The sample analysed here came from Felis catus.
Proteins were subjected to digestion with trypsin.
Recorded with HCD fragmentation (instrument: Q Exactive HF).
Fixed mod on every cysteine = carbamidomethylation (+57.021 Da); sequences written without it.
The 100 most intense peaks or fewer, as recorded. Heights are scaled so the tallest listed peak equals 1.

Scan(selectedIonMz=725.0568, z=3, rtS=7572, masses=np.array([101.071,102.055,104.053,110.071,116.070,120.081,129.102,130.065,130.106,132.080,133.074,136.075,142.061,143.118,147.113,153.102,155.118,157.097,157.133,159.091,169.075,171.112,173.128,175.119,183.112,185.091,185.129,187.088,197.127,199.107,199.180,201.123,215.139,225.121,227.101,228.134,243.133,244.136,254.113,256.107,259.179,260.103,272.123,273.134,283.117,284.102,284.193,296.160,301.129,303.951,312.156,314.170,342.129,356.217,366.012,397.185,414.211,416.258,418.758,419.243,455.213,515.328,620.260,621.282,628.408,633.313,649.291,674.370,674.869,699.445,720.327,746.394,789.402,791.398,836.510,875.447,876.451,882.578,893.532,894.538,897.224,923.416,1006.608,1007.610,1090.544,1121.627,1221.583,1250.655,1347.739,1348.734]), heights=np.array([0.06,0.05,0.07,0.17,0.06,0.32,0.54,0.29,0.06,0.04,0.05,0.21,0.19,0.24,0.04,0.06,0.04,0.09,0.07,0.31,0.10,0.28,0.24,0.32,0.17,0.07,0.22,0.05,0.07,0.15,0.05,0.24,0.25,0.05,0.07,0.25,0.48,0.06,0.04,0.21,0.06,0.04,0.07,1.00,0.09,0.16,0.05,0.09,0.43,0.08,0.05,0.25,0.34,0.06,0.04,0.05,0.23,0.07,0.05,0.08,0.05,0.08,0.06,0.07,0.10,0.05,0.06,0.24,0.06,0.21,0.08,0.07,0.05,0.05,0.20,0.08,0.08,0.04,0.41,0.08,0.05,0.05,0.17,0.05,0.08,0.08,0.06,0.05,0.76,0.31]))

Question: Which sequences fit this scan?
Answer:
#1 NWIEIAVPEDIGHALVQIR [very strong]

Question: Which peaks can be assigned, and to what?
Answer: 273.134 [a2]; 1347.739 [y12]; 243.133 [int(IE)]; 301.129 [b2]; 893.532 [y8]; 342.129 [int(PED)]; 175.119 [y1]; 1348.734 [y12 M+1]; 159.091 [imm. W]; 171.112 [int(AV)]; 215.139 [int(IE-CO)]; 314.170 [int(EIA)]; 228.134 [int(VQ)]; 143.118 [int(AV-CO)]; 674.370 [y12^2+]; 414.211 [b3]; 185.129 [int(IA)]; 699.445 [y6]; 836.510 [y7]; 110.071 [imm. H]; 1006.608 [y9]; 284.102 [b2-NH3]; 199.107 [int(PE-CO)]; 628.408 [y5]; 296.160 [int(EIA-H2O)]; 283.117 [b2-H2O]; 894.538 [y8 M+1]; 1121.627 [y10]; 515.328 [y4]; 157.133 [int(IA-CO)]; 227.101 [int(PE)]; 197.127 [int(VP)]; 416.258 [y3]; 356.217 [int(IEI)]; 649.291 [int(PEDIGH)]; 244.136 [int(IE) M+1]; 101.071 [imm. Q]; 674.869 [y12^2+ M+1]; 455.213 [int(PEDI)]; 102.055 [imm. E]; 284.193 [int(IAV)]; 1007.610 [y9 M+1]; 225.121 [int(IE-H2O)]; 418.758 [y7^2+]; 397.185 [b3-NH3]